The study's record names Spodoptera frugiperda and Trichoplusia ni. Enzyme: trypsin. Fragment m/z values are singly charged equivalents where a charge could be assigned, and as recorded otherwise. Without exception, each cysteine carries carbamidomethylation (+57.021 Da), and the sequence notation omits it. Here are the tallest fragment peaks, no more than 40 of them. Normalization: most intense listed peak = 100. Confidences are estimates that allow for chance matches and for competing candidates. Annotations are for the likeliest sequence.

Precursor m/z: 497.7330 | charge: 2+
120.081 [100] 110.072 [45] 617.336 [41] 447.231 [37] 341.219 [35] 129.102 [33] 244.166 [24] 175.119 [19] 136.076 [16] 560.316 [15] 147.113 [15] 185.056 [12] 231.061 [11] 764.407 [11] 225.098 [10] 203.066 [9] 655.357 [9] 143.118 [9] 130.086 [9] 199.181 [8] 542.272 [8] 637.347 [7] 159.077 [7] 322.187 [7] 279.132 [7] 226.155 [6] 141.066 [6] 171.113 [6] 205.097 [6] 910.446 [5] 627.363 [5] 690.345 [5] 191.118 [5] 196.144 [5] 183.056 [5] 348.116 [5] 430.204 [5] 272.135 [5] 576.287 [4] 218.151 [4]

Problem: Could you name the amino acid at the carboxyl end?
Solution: R (arginine).

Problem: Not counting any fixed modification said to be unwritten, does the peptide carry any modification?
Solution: Negative.

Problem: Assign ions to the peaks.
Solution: imm. F (120.081) | y6 (617.336) | y4 (447.231) | y1 (175.119) | y5 (560.316) | b2 (231.061) | y7 (764.407) | a2 (203.066) | internal-GL-CO (143.118) | internal-GT (159.077) | internal-GT-H2O (141.066) | internal-GL (171.113) | internal-FG (205.097) | y4-NH3 (430.204) | y2-NH3 (272.135)

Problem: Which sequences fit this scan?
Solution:
  DDFGLGTNR (confident)

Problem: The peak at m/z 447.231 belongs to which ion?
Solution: The identity of the m/z 447.231 peak is y4: the last 4 residues (GTNR), charge 1+.

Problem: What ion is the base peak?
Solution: mz=120.081; ion=imm. F; description=the immonium ion of phenylalanine

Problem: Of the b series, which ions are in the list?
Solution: b2.

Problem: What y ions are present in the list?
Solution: y1, y4, y5, y6 and y7.